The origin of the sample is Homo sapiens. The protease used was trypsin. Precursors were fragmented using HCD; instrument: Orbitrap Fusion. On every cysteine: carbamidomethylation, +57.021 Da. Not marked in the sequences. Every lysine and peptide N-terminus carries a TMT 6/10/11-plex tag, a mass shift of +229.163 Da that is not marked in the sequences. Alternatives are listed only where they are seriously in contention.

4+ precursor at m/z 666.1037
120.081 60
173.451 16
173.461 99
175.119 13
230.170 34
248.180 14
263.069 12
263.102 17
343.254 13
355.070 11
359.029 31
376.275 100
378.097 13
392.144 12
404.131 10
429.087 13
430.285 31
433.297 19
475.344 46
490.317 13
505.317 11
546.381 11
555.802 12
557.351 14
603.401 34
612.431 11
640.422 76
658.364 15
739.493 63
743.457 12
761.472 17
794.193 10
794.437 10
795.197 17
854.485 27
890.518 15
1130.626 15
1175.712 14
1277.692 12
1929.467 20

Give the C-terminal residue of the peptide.
Lysine (K)

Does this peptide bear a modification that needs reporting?
Yes, this peptide carries oxidation on M12.

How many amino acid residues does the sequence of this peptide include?
It contains 20 residues.

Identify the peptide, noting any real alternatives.
1. SLPIVFDEFVDM[Oxidation]DFGTGAVK | 98%

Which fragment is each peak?
y1 376.275 | y2 475.344 | y3 546.381 | y4 603.401 | y6 761.472 | b2 430.285 | b4 640.422 | b5 739.493 | b8 1130.626 | b9 1277.692 | y6-H2O 743.457 | a4 612.431 | internal DM[Oxidation] 263.069 | internal FD 263.102 | internal DM[Oxidation]D 378.097 | internal FDE 392.144 | imm. F 120.081 | intact tag 230.170

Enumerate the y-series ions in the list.
y1, y2, y3, y4 and y6.

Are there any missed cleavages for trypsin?
There are none.

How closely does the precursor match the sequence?
The theoretical m/z is 666.1026, which gives an error of +1.6 ppm.